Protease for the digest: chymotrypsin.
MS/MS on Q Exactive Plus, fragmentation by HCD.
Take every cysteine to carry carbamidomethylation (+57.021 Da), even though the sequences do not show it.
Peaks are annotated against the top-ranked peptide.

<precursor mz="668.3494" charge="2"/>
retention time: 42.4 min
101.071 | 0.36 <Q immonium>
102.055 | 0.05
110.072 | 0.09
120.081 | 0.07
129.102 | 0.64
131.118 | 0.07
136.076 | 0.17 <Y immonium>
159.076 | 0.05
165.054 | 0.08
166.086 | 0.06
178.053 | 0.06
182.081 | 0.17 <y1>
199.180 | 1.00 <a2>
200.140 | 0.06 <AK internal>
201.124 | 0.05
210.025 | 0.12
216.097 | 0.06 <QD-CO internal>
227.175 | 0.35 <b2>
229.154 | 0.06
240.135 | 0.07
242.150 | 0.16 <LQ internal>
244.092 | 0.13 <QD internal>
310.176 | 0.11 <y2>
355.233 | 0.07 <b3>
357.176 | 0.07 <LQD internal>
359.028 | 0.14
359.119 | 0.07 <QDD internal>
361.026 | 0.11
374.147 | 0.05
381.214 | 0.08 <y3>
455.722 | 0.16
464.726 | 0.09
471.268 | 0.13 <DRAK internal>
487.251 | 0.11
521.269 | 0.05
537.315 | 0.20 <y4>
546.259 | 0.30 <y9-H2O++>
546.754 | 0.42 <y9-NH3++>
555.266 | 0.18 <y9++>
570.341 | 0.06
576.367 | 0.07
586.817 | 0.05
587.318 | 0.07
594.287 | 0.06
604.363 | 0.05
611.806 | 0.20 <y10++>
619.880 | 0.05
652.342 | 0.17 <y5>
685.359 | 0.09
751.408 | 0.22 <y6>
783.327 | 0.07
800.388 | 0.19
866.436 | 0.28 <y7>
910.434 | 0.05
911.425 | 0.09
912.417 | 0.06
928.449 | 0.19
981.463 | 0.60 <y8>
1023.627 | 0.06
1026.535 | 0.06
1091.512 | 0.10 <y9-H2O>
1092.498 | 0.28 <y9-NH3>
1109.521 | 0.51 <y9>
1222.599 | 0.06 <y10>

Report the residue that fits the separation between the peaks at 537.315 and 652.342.
The residue mass of aspartate (D) is 115.027, which matches the gap of 115.027.

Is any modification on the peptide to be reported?
Negative.

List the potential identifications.
  LLQDDVDRAKY, 99%

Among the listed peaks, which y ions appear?
y1, y2, y3, y4, y5, y6, y7, y8, y9 and y10.

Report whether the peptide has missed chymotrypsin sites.
2 found, after L1 and L2.

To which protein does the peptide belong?
DNA-dependent protein kinase catalytic subunit (PRKDC, P78527), residues 3091 to 3101.

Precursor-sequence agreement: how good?
That is an error of +0.9 ppm, since the calculated m/z is 668.3488.